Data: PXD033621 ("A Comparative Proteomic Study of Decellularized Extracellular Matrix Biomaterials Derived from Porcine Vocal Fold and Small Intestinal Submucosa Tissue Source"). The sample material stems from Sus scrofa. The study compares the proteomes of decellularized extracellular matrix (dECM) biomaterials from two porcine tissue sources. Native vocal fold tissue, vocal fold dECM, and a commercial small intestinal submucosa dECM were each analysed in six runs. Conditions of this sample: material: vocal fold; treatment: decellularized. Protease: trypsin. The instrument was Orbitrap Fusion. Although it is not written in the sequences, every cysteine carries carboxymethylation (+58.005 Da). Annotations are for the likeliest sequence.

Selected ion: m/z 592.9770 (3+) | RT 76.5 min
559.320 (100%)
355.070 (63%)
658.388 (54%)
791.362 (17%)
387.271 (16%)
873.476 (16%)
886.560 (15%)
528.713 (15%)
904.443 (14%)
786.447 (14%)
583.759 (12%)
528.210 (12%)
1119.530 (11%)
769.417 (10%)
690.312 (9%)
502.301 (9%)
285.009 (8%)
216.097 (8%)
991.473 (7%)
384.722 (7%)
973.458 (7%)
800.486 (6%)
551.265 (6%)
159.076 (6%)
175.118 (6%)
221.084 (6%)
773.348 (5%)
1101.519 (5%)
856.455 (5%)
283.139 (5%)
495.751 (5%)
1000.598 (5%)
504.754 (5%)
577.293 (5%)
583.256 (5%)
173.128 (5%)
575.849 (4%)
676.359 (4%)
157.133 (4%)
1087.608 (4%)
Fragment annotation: [(175.118, "y1 +R"), (387.271, "y3 +VL"), (502.301, "y4 +D"), (559.320, "y5 +G"), (658.388, "y6 +V"), (786.447, "y7 +Q"), (873.476, "y8 +S"), (1087.608, "y10 +TL"), (159.076, "b2 +TG"), (690.312, "b6"), (791.362, "b7 +T"), (904.443, "b8 +L"), (991.473, "b9 +S"), (1119.530, "b10 +Q"), (769.417, "y7-NH3"), (384.722, "y7-H2O^2"), (856.455, "y8-NH3"), (773.348, "b7-H2O"), (973.458, "b9-H2O"), (1101.519, "b10-H2O"), (551.265, "b10-H2O^2"), (216.097, "internal SQ")]
Hits:
#1 TGECKITLSQVGDVLR, almost certain, 99%
Mods: only the fixed ones | Molecular formula: C74H129N21O27S | Share of listed intensity explained: 65% | Bonds covered: 10 of 15